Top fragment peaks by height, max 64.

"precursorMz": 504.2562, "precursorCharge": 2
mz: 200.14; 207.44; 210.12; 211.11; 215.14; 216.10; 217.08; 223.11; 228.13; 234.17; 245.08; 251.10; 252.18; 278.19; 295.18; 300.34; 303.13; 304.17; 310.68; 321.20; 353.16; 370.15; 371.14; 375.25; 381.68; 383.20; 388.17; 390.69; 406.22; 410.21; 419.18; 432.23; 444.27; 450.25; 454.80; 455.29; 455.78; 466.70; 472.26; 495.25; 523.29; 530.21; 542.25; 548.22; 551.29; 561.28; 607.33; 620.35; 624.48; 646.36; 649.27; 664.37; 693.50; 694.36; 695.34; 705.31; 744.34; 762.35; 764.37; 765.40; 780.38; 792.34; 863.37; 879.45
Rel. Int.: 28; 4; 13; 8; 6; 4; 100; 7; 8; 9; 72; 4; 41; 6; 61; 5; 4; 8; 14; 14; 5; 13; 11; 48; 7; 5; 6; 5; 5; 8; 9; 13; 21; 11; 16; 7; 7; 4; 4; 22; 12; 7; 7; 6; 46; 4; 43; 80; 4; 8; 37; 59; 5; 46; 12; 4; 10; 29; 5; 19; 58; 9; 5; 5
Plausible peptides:
1) QVC(cam)PLDNR(+6) (near certain, 99%)
Modified residues: carbamidomethylation on C3 and a heavy SILAC label on R8
Theoretical neutral mass: 1006.4961 Da
Explained intensity: 31%
Backbone bonds with an ion: 6 of 7
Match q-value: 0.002
Protein match: E3 ubiquitin-protein ligase RBX1 (RBX1, P62877)
Species: Homo sapiens
Stretches of unproven order: N7-R8
What each peak is:
- y2+, 295.18
- y3+, 410.21
- y4+, 523.29
- y5+, 620.35
- y5++, 310.68
- y6+, 780.38
- y6++, 390.69
- y7+, 879.45
- b2+, 228.13
- b3+, 388.17
- y6-H2O++, 381.68
- b2-H2O+, 210.12
- b2-NH3+, 211.11
- b3-H2O+, 370.15
- b3-NH3+, 371.14
- a2+, 200.14
- prec-H2O++, 495.25

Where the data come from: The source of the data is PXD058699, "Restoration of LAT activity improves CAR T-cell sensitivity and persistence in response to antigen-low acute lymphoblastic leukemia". Sample species: Homo sapiens. Sample conditions: strain: Jurkat (CD22BBz CAR clone) co-incubated with NALM6; material: cells; time: 15 min co-incubation; extract: phosphopeptides (TiO2 and Fe-NTA enrichment); fraction: high pH fraction 6. Proteolytic enzyme: trypsin. The measurements used Q Exactive HF-X as the mass spectrometer and HCD for fragmentation.